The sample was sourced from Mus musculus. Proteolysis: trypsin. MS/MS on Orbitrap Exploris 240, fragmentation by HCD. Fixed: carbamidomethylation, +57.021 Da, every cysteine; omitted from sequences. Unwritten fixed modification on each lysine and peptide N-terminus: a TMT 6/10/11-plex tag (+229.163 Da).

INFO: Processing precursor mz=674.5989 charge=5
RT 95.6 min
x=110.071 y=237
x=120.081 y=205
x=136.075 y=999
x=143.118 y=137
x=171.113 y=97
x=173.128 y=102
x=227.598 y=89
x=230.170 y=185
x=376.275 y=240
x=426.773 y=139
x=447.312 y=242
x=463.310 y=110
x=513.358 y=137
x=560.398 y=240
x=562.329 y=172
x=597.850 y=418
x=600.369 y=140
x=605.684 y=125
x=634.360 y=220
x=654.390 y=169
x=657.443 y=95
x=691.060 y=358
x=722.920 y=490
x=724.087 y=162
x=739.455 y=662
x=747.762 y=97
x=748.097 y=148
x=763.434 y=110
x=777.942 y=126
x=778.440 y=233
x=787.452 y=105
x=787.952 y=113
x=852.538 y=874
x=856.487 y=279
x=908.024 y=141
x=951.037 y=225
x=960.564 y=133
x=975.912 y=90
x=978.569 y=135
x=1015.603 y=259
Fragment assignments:
- 376.28: y1 +K
- 463.31: y2 +S
- 562.33: y6 2+
- 597.85: y7 2+ +A
- 654.39: y8 2+ +L
- 722.92: y9 2+ +H
- 951.04: y14 2+
- 634.36: y14 3+
- 691.06: y16 3+ +GI
- 724.09: y17 3+ +V
- 747.76: y18 3+ +A
- 513.36: b3 +IVA
- 739.46: b5 +PE
- 852.54: b6 +L
- 1015.60: b7 +Y
- 777.94: y10-H2O 2+
- 778.44: y10-NH3 2+
- 143.12: internal VA-CO
- 171.11: internal VA
- 110.07: imm(H)
- 136.08: imm(Y)
- 230.17: intact tag
- 748.10: y18 3+ 13C
Call: IVAPELYIAVGISGAIQHLAGMKDSK
Reliability: almost certain
Elemental formula: C145[13C]12H261N34[15N]3O41S
Precursor mass error: +2.1 ppm
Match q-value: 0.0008
Neutral mass: 3367.958 Da
Residues the ladder does not order: I1-A3, P4-E5, G11-I12, S13-Q17, G21-D24